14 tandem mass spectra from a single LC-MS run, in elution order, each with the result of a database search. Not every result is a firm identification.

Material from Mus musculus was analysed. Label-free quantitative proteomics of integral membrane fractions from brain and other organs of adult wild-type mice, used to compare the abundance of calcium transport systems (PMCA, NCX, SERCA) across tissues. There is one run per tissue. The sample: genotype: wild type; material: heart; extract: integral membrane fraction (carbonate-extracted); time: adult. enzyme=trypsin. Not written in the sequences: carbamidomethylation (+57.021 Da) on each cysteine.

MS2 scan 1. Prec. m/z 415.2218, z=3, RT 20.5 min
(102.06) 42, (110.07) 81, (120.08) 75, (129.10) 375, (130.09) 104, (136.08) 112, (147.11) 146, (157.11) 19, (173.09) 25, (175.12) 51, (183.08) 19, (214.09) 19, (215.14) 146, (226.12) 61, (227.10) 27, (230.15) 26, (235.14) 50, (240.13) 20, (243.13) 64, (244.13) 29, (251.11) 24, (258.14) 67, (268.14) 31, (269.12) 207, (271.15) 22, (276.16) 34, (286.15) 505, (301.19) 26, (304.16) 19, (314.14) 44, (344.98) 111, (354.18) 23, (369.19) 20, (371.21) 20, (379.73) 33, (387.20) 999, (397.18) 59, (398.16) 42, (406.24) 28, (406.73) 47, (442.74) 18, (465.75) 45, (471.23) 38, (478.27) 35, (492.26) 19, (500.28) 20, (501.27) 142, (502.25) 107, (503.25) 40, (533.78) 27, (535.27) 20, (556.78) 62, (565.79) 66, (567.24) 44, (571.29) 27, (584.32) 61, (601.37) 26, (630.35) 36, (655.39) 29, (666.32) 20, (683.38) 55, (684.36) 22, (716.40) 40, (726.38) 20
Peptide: no reliable match

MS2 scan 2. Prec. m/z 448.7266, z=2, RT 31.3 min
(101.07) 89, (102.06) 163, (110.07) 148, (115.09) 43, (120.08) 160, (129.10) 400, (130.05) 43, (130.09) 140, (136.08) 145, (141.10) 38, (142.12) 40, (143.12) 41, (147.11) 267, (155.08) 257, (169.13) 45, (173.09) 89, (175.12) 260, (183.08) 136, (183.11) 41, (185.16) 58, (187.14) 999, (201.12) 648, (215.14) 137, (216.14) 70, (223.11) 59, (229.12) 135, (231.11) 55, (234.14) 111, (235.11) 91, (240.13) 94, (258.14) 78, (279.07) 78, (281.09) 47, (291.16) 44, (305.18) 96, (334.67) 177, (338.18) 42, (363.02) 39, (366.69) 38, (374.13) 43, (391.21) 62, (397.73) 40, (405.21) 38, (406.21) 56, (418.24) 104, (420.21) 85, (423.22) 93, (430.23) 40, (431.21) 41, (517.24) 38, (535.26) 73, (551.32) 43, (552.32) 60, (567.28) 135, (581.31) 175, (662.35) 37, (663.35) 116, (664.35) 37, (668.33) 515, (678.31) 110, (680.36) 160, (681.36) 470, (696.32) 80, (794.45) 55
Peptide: DLSYKDR
Match confidence: likely, 80%
Other candidates: another sequence or form (unlikely, 20%)
Assignments:
m/z 136.08: immonium Y
m/z 175.12: y1
m/z 201.12: a2
m/z 229.12: b2
m/z 291.16: y4²⁺
m/z 334.67: y5²⁺
m/z 391.21: y6²⁺
m/z 418.24: y3
m/z 581.31: y4
m/z 668.33: y5

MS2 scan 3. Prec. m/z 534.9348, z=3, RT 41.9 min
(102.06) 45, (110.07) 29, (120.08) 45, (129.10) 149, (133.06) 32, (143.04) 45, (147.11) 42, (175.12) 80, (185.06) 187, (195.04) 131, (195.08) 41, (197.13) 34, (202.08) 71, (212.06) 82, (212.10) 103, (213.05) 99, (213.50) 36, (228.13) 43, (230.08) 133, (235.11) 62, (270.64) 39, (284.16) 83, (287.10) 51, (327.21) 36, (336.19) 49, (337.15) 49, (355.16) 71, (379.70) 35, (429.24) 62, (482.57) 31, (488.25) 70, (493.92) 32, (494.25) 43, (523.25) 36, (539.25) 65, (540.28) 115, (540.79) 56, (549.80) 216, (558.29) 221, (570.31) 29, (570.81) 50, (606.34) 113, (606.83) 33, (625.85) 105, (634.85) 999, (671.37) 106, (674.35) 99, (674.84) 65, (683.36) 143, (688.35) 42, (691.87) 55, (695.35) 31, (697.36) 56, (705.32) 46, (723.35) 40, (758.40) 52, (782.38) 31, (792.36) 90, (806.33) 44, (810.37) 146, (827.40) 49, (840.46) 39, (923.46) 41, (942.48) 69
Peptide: no peptide assigned

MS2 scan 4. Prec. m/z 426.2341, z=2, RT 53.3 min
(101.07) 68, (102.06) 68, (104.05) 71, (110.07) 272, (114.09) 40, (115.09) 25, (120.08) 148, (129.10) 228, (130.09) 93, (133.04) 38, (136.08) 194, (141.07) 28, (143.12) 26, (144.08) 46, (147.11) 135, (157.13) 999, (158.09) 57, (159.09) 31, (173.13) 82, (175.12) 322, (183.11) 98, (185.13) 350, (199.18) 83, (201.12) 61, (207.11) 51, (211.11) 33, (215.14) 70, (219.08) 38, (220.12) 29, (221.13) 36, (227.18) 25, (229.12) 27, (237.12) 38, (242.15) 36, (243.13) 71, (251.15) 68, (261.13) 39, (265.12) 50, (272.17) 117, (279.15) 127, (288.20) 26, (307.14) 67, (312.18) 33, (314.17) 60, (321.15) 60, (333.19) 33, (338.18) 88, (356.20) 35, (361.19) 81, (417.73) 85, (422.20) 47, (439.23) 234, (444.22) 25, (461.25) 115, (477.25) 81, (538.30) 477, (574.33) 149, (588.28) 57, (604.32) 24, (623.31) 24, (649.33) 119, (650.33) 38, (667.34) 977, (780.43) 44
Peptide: AIESLYR
Match confidence: possible, 40%
Other candidates: ALESLYR (possible, 40%); another sequence or form (unlikely, 20%)
Assignments for the first candidate:
m/z 102.06: immonium E
m/z 136.08: immonium Y
m/z 157.13: a2
m/z 158.09: y1-NH3
m/z 173.13: internal SL-CO
m/z 175.12: y1
m/z 183.11: internal SL-H2O
m/z 185.13: b2
m/z 201.12: internal SL
m/z 215.14: internal IE-CO
m/z 243.13: internal IE
m/z 314.17: b3
m/z 321.15: y2-NH3
m/z 338.18: y2
m/z 538.30: y4
m/z 649.33: y5-H2O
m/z 667.34: y5
m/z 780.43: y6

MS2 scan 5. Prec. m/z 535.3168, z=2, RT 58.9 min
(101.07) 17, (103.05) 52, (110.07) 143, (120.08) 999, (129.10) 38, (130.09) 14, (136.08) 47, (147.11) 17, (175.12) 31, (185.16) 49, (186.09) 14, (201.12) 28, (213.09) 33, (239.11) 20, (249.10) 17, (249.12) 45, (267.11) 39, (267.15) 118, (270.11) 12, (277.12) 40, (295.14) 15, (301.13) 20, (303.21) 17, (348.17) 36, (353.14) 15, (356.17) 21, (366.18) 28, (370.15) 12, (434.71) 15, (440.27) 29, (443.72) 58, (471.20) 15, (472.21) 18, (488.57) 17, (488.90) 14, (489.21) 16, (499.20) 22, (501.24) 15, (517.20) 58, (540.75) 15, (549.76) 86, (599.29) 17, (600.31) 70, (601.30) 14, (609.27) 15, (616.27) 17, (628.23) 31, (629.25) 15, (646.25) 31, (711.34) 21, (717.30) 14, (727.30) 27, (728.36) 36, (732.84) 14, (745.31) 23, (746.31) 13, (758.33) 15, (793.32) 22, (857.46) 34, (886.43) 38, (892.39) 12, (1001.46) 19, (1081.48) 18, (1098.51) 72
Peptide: unidentified
Some peaks fit a peptide that may have been co-isolated: FFESYHEVPDGTQCHRK (4+, m/z 534.99): y1 147.11, y2 303.21, y3 440.27, y5 728.36, y7 886.43, y8 1001.46, y9 1098.51

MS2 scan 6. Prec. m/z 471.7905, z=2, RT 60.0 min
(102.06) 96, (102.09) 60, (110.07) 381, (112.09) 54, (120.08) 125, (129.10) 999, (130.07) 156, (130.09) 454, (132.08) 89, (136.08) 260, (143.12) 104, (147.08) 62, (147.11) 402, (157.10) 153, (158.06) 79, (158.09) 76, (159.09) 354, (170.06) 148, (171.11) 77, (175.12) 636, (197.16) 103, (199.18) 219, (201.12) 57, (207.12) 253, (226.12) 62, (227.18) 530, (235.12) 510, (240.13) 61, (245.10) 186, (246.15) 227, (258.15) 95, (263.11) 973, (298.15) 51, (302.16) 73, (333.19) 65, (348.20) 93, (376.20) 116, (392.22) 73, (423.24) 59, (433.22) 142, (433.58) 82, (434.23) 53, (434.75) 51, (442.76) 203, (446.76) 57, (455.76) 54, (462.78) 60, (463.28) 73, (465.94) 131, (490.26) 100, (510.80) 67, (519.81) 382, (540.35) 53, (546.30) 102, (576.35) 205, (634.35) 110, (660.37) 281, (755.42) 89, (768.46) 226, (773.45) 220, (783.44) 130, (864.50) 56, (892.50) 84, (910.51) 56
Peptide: none found

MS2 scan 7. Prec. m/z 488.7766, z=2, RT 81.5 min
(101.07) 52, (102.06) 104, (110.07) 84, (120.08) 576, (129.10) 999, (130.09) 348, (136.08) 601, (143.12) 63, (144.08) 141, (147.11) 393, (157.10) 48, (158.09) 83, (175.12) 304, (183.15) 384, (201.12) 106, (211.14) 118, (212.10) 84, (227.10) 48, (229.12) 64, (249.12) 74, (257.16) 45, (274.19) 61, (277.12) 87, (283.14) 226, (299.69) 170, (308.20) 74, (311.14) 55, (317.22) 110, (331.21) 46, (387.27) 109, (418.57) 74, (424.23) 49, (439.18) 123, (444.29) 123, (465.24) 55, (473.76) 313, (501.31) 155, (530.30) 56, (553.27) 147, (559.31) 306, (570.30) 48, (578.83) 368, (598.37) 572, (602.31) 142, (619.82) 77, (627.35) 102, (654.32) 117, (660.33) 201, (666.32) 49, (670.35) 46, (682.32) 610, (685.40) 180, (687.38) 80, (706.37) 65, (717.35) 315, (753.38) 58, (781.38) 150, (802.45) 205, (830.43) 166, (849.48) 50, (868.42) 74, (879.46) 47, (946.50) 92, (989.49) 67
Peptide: unidentified

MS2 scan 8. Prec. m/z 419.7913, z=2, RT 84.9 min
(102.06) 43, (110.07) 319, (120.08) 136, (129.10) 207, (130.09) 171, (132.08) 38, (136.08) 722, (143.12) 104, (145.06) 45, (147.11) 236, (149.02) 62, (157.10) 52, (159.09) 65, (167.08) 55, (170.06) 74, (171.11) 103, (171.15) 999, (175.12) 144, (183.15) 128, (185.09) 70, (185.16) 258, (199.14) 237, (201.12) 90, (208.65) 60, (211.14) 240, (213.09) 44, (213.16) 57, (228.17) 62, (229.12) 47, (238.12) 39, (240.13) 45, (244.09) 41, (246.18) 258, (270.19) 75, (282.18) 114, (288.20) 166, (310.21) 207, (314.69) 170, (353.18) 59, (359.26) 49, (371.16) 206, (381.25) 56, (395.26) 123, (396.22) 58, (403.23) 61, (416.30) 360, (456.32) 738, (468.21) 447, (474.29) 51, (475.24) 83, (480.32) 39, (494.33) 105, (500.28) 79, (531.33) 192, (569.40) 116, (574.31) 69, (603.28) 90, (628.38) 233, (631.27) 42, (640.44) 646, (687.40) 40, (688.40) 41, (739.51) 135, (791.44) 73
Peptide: VVALPLVK
Match confidence: confident, 99%
Molecular formula: C41H75N9O9
Calculated mass: 837.5688 Da
Intensity explained: 43%
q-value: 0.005
Assignments:
m/z 129.10: y1-H2O
m/z 130.09: y1-NH3
m/z 147.11: y1
m/z 171.15: a2
m/z 199.14: b2
m/z 228.17: y2-H2O
m/z 246.18: y2
m/z 282.18: internal ALP
m/z 310.21: internal PLV
m/z 359.26: y3
m/z 381.25: internal VALP
m/z 395.26: internal ALPL
m/z 456.32: y4
m/z 569.40: y5
m/z 640.44: y6
m/z 739.51: y7

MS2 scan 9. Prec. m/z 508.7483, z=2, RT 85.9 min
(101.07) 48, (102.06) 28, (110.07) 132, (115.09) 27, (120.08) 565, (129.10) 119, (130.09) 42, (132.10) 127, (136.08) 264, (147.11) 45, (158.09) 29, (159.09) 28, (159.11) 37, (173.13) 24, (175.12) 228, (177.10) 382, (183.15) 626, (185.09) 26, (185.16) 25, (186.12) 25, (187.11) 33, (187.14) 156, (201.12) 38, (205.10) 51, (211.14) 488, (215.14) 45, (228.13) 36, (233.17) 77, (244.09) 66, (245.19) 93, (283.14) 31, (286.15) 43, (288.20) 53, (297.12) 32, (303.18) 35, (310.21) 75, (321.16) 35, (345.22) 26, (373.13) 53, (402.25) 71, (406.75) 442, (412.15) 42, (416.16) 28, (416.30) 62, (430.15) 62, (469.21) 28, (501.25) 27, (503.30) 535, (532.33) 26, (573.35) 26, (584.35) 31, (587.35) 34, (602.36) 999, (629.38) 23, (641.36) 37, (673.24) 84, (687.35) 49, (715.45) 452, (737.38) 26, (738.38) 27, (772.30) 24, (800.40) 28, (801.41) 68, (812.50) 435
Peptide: no peptide assigned
Some peaks fit a peptide that may have been co-isolated: GFPLVTVQR (2+, m/z 508.80): y1 175.12, b2 205.10, y2 303.18, y3 402.25, y4 503.30, y5 602.36, y6 715.45, y7 812.50

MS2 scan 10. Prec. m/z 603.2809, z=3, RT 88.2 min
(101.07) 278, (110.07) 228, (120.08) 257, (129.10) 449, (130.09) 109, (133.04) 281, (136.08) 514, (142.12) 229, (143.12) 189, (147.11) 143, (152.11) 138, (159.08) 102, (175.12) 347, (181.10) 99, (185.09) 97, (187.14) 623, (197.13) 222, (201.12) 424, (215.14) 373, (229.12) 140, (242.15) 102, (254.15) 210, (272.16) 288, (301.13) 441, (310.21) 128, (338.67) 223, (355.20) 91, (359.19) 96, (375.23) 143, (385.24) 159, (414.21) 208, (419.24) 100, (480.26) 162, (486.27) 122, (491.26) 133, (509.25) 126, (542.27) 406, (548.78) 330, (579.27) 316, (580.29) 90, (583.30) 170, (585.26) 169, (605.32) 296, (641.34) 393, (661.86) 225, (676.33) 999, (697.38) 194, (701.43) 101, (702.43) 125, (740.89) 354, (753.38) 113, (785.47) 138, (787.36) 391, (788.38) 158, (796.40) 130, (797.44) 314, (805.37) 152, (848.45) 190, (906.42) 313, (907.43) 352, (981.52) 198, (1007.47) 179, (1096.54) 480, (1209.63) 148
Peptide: unidentified

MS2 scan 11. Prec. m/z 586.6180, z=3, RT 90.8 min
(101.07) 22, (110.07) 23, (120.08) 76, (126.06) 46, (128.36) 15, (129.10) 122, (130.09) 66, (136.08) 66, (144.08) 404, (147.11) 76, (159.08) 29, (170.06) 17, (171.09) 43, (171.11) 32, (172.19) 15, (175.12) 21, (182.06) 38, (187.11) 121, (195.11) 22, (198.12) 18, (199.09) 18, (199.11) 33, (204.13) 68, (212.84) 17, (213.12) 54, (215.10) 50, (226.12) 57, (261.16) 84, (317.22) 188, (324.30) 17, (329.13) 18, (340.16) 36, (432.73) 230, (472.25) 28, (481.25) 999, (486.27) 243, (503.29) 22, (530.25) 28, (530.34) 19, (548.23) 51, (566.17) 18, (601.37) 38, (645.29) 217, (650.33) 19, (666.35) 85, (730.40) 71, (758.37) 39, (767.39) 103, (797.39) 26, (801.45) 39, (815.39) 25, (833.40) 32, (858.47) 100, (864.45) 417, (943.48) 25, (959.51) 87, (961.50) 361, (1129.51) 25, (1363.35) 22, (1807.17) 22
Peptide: none found

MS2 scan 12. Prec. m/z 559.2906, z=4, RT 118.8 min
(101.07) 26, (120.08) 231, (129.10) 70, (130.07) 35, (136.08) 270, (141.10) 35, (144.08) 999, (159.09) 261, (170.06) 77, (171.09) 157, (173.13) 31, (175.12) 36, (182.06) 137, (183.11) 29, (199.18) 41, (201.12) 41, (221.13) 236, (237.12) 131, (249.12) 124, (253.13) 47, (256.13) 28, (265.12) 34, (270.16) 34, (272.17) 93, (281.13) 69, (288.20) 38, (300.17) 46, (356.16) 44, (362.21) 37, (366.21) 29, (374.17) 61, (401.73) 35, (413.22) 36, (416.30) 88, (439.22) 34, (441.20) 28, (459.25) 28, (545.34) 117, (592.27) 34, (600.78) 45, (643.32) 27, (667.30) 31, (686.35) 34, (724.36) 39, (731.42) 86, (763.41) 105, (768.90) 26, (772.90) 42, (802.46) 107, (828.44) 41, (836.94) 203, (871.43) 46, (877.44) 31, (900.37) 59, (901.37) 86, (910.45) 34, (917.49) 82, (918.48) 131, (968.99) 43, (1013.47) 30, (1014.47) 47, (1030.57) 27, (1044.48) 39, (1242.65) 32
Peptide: not identified

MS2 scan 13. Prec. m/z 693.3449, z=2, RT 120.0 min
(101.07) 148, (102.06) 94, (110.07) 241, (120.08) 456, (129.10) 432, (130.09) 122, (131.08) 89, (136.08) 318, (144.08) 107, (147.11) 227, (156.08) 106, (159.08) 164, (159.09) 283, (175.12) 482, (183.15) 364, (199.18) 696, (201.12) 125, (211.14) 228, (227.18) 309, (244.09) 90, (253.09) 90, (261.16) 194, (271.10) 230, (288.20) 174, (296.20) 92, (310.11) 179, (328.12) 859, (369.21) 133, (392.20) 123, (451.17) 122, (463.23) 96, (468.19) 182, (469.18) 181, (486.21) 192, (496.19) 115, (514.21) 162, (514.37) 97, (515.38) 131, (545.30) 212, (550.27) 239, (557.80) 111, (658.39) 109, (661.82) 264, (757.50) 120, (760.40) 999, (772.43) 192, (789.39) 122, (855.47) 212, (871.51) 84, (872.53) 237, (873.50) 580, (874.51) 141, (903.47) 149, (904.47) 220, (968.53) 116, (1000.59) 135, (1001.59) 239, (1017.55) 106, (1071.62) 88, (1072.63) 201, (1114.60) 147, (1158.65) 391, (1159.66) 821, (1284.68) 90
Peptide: unknown

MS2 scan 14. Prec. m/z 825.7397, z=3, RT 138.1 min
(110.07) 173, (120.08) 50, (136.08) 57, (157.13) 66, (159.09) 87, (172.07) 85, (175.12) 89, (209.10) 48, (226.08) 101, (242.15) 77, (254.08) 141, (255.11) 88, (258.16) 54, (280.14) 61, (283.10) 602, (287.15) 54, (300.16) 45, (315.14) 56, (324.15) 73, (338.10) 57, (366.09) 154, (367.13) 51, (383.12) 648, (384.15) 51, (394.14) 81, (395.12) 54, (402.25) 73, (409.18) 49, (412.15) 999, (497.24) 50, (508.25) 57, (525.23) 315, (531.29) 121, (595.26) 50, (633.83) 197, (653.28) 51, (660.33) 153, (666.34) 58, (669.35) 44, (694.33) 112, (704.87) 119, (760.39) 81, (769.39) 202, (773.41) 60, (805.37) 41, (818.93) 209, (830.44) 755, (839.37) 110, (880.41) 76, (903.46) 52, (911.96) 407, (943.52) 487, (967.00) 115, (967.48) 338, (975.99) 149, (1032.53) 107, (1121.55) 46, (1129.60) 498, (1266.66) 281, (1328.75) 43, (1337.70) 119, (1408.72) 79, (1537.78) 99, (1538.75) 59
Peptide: unidentified